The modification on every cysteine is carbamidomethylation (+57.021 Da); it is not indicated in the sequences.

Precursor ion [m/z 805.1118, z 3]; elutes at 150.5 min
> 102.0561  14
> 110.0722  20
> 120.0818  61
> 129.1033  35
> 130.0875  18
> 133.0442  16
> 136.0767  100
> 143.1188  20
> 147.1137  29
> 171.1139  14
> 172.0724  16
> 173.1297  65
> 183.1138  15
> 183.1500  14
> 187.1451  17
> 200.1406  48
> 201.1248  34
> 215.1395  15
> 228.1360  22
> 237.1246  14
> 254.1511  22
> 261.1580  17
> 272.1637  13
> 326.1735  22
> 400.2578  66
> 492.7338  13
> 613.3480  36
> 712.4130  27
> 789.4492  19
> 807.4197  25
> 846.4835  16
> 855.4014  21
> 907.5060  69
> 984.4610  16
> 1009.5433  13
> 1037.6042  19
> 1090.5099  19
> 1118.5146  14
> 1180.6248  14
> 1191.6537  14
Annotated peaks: {"110.0722": "imm. H", "129.1033": "y_1-H2O", "130.0875": "y_1-NH3", "147.1137": "y_1", "173.1297": "a_2", "183.1138": "b_2-H2O", "201.1248": "b_2", "326.1735": "internal DPL", "907.5060": "y_8", "1191.6537": "y_11"}
Ranking:
1) SLGNVVDPLDVINGIPLQGLHDK - 0.60
Measured neutral mass: 2412.314 Da

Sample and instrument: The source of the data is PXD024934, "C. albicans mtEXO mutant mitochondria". Biological source: Candida albicans. Conditions of this sample: material: isolated mitochondria; extract: FASP trypsin digest. The enzyme used for digestion was trypsin. Which instrument and fragmentation? LTQ Orbitrap Elite and HCD.